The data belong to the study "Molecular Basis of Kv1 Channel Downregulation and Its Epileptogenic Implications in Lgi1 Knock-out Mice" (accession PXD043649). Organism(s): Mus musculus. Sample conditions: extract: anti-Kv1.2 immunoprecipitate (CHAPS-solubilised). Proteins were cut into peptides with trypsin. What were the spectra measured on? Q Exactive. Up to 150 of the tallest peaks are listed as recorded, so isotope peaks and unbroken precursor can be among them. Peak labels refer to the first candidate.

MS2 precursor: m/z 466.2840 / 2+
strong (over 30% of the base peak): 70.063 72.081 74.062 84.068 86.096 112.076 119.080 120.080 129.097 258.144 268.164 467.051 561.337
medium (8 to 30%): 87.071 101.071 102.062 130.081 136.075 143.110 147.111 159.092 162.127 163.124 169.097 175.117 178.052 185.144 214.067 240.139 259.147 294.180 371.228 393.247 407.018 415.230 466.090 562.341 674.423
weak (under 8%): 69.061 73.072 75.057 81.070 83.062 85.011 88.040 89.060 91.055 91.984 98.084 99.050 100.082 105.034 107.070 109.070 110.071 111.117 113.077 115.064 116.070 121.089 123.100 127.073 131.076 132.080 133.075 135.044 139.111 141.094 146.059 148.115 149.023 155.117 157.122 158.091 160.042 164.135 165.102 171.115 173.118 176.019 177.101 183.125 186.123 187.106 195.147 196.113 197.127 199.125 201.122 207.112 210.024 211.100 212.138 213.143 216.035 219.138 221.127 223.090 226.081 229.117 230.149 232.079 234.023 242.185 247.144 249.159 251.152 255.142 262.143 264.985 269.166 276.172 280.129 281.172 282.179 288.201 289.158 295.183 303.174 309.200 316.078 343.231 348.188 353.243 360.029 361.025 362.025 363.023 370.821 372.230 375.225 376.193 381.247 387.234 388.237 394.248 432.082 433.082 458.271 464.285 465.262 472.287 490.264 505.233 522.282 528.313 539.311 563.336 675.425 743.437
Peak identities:
* 70.063 = imm(P)
* 72.081 = imm(V)
* 86.096 = imm(L/I)
* 120.080 = imm(F)
* 147.111 = y1
* 148.115 = y1 isotope
* 230.149 = a2
* 258.144 = b2
* 259.147 = b2 isotope
* 268.164 = internal-PAV
* 269.166 = internal-PAV isotope
* 276.172 = y2-H2O
* 281.172 = y5++
* 282.179 = internal-IPA
* 294.180 = y2
* 295.183 = y2 isotope
* 343.231 = a3
* 371.228 = b3
* 372.230 = b3 isotope
* 381.247 = internal-IPAV
* 393.247 = y3
* 394.248 = y3 isotope
* 415.230 = internal-PAVF
* 464.285 = y4
* 539.311 = b5
* 561.337 = y5
* 562.341 = y5 isotope
* 674.423 = y6
* 675.425 = y6 isotope
Interpretation: TK(+27.99)IPAVFK - fairly confident
Modifications: formylation on K2
Formula: C45H74N10O11
Share of listed intensity explained: 39%
Backbone bonds with an ion: 6 of 7
Organism: Bos taurus